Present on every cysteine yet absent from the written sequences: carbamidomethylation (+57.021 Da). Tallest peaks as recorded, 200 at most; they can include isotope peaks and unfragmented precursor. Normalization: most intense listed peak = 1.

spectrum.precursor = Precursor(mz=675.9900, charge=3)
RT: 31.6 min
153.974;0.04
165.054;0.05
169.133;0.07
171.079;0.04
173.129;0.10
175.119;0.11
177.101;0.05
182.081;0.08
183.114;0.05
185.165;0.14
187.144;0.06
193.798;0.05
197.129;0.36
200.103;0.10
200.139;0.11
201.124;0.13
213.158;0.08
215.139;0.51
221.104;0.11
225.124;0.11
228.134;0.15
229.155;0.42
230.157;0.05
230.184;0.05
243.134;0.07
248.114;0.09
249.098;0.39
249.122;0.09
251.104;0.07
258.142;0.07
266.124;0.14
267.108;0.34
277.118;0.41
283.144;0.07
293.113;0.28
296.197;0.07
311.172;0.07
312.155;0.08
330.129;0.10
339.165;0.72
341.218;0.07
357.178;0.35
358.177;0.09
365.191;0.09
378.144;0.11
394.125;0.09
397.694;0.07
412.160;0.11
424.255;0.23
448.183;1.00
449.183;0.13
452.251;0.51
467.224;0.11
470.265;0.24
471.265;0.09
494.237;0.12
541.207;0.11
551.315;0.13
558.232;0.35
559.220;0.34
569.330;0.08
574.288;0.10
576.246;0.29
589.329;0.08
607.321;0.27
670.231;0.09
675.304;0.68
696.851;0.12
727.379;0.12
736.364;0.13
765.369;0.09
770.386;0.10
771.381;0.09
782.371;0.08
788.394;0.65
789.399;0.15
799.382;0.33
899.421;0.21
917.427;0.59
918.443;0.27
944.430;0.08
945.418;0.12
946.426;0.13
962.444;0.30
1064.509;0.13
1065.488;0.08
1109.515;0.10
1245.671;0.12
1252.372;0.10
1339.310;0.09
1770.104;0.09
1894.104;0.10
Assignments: 182.081 = y1 +Y; 448.183 = y3 +HE; 576.246 = y4 +Q; 788.394 = y6 +LV; 917.427 = y7 +E; 1064.509 = y8 +F; 243.134 = b2 +EI; 357.178 = b3 +N; 470.265 = b4 +L; 569.330 = b5 +V; 799.382 = b7 +DD; 962.444 = b8 +Y; 1109.515 = b9 +F; 293.113 = y2-H2O; 558.232 = y4-H2O; 559.220 = y4-NH3; 770.386 = y6-H2O; 899.421 = y7-H2O; 225.124 = b2-H2O; 339.165 = b3-H2O; 452.251 = b4-H2O; 551.315 = b5-H2O; 944.430 = b8-H2O; 945.418 = b8-NH3; 215.139 = a2; 185.165 = int(LV-CO); 200.139 = int(IN-CO); 213.158 = int(LV); 228.134 = int(IN); 249.098 = int(HE-H2O); 249.122 = int(FE-CO); 266.124 = int(QH); 267.108 = int(HE); 277.118 = int(FE); 330.129 = int(VDD); 341.218 = int(INL); 365.191 = int(VQH); 394.125 = int(DDY); 494.237 = int(VQHE); 449.183 = y3 M+1; 471.265 = b4 M+1; 789.399 = y6 M+1; 946.426 = b8-NH3 M+1
Rank 1: EINLVDDYFELVQHEY
Confidence: 0.90
Lower-ranked matches: nothing close
PTMs: none
Molecular formula: C93H132N20O31
Calculated monoisotopic mass: 2024.9367 Da
Mass error: +5.6 ppm
Species: Homo sapiens
Precursor neutral mass: 2024.948 Da
Residues the ladder does not order: E1-I2, L11-V12, H14-E15

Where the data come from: Biological source: Homo sapiens. Conditions of this sample: strain: HEK293T; material: virus-like particles; genotype: GAG-A20 (TNFAIP3) bait; treatment: TNF stimulation. Ion dissociation was performed by HCD.